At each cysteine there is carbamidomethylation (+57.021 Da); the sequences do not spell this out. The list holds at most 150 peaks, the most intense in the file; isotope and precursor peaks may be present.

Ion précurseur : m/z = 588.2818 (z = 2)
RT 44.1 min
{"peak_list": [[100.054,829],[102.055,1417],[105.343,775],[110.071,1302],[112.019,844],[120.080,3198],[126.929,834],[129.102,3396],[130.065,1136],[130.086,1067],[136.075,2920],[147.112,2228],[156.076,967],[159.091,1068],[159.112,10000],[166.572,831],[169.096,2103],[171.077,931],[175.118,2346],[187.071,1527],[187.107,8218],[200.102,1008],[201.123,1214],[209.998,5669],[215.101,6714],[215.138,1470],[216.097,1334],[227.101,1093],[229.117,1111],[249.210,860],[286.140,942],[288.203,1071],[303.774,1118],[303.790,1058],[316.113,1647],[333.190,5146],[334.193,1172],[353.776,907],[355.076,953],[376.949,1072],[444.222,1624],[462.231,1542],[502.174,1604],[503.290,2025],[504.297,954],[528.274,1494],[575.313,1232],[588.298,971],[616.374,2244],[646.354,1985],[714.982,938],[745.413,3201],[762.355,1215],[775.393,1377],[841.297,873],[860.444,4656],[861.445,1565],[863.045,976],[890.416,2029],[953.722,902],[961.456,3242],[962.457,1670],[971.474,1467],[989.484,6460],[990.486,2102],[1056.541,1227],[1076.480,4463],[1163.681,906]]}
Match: VDADEALEWK
Certainty: 99%
Also possible: none in contention
Mods: none
Monoisotopic mass: 1174.5506 Da
Bonds covered: 9 of 9
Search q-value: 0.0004
Protein: Major antigen-like (LOC116302485, A0A6P8ILG1)
Precursor neutral mass: 1174.549 Da
Order not fixed by the main ion series: none
Ion assignments:
- a2, 187.107
- b2, 215.101
- y2, 333.190
- y9, 1076.480
- y1-18, 129.102
- y8, 961.456
- y1, 147.112
- y7, 890.416
- y5, 646.354
- y8 isotope, 962.457
- int(ADE), 316.113
- y3-18, 444.222
- y3, 462.231
- imm E, 102.055
- y6, 775.393
- y4, 575.313
- y2 isotope, 334.193
- imm W, 159.091
- y1-17, 130.086
- b3, 286.140

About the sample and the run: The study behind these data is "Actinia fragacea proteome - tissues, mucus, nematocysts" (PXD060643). Origin (species): Actinia fragacea. Conditions of this sample: extract: SDT buffer protein extract, trypsin digest. For digestion, trypsin was used. Mass spectrometer Q Exactive HF, fragmentation HCD.